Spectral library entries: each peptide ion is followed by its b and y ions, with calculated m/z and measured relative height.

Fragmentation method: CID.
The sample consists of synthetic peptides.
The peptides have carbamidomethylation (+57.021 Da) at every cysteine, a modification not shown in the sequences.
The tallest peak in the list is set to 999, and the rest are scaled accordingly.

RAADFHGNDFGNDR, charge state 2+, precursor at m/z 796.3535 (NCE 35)
299.183	30	b3
414.210	579	b4
461.210	20	y4
561.278	30	b5
608.279	999	y5
651.784	10	b12++
698.337	70	b6
709.298	70	b13++
718.303	30	y13++
723.306	30	y6
755.358	20	b7
837.349	10	y7
869.401	30	b8
894.370	60	y8
984.428	899	b9
1031.429	40	y9
1131.497	20	b10
1178.497	669	y10
1188.518	10	b11
1293.524	20	y11
1364.561	10	y12
1417.588	270	b13
1435.599	40	y13

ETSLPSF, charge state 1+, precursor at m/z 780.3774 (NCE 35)
253.118	30	y2
350.171	999	y3
431.214	50	b4
463.255	30	y4
528.266	20	b5
550.287	20	y5
615.298	50	b6

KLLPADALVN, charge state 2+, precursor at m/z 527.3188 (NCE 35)
232.129	120	y2
242.186	20	b2
345.213	50	y3
355.270	859	b3
411.758	110	b8++
416.250	60	y4
452.323	30	b4
461.292	579	b9++
602.314	20	y6
638.387	70	b6
699.367	969	y7
709.424	100	b7
812.451	70	y8
822.508	380	b8
921.577	999	b9

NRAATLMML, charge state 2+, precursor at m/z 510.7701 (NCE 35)
263.142	360	y2
271.151	30	b2
342.188	30	b3
379.703	320	b7++
394.183	150	y3
413.226	120	b4
445.223	999	b8++
453.749	110	y8++
608.315	70	y5
627.357	230	b6
679.352	30	y6
750.389	30	y7
758.398	789	b7
889.438	240	b8

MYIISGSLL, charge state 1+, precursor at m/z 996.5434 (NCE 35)
408.195	40	b3
476.271	120	y5
521.279	50	b4
589.356	190	y6
608.311	60	b5
665.333	60	b6
702.440	80	y7
752.365	380	b7
865.449	999	b8

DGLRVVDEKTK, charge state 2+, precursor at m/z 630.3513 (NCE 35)
248.160	70	y2
360.200	10	y6++
376.255	40	y3
442.241	30	b4
487.785	40	y8++
505.298	400	y4
506.775	60	b9++
541.309	20	b5
544.327	40	y9++
557.299	220	b10++
572.838	999	y10++
640.378	130	b6
719.393	10	y6
755.405	609	b7
818.462	30	y7
884.447	130	b8
1012.542	250	b9
1113.590	70	b10